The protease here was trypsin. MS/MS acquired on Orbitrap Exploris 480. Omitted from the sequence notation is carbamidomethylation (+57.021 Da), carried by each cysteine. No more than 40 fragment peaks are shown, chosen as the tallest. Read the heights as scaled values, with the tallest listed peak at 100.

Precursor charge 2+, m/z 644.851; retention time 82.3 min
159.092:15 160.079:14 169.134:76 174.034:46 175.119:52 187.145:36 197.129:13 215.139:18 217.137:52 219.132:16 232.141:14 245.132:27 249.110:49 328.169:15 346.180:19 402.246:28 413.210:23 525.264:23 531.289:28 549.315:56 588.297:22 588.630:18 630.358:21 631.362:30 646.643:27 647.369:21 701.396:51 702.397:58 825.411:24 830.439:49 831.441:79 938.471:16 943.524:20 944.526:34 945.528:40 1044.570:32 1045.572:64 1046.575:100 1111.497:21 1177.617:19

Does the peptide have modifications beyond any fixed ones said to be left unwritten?
No, none to report.

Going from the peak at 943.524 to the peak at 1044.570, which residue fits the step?
For a gap of 101.046, the match is threonine (T), with residue mass 101.048.

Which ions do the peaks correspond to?
y1 +R	175.119
y2 +G	232.141
y4 +GL	402.246
y5 +E	531.289
y6 +V	630.358
y7 +A	701.396
y8 +E	830.439
y9 +L	943.524
y10 +T	1044.570
b2 +LM	245.132
b3 +T	346.180
b3-H2O	328.169
a2	217.137

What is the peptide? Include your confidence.
LMTLEAVEGLGR (99%)

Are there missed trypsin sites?
Missed cleavages: none.